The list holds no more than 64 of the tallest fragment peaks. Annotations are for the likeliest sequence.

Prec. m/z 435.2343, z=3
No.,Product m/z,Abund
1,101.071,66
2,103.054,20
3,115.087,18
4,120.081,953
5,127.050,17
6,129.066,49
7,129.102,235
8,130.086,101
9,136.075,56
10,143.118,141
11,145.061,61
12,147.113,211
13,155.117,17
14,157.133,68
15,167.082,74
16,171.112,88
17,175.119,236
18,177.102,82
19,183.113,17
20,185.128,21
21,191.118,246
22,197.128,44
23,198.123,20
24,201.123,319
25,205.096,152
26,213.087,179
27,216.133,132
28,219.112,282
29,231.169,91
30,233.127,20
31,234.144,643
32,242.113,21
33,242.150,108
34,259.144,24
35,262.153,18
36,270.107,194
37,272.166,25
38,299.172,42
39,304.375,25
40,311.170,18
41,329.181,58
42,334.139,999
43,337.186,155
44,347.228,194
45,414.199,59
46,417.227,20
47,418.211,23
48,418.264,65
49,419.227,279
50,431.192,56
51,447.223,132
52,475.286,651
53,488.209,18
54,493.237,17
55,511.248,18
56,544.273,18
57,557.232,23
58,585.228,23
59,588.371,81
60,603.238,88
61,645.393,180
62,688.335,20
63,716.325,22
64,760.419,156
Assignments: 101.07 (internal GA-CO), 120.08 (imm F), 129.07 (internal GA), 129.10 (y1-H2O), 130.09 (y1-NH3), 143.12 (internal GL-CO), 147.11 (y1), 157.13 (internal AI-CO), 171.11 (internal GL), 185.13 (internal AI), 191.12 (a2), 201.12 (y4-NH3^2), 213.09 (internal PN(deam)), 216.13 (y2-H2O), 219.11 (b2), 234.14 (y2), 242.15 (internal LGA), 270.11 (internal PN(deam)G), 299.17 (internal GLGA), 329.18 (internal GAIS), 334.14 (b3), 347.23 (y3), 418.26 (y4), 419.23 (a4), 447.22 (b4), 475.29 (y5), 511.25 (internal PN(deam)GLGA), 544.27 (b5), 588.37 (y6), 645.39 (y7), 716.33 (b7), 760.42 (y8)
Peptide candidates:
1. FADIPN(deam)GLGAISK (confidence 99%)
Calculated monoisotopic mass: 1302.6820 Da
Precursor mass error: -0.7 ppm
Residues whose order the peaks leave open: F1-A2

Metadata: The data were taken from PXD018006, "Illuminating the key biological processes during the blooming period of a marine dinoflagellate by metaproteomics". Sample source (organism): Prorocentrum donghaiense. Trypsin digestion, Strata-X C18 desalting, high-pH reversed-phase fractionation into 10 fractions, each analysed twice by nano-LC-MS/MS on a Q Exactive HF, data-dependent top-30 acquisition, label-free. The sample: material: cells (field phytoplankton); setting: coastal sea, dinoflagellate bloom area; extract: tryptic peptides, high-pH reversed-phase fraction. Digestion enzyme: trypsin. Fragment spectra were generated by HCD and measured on Q Exactive HF.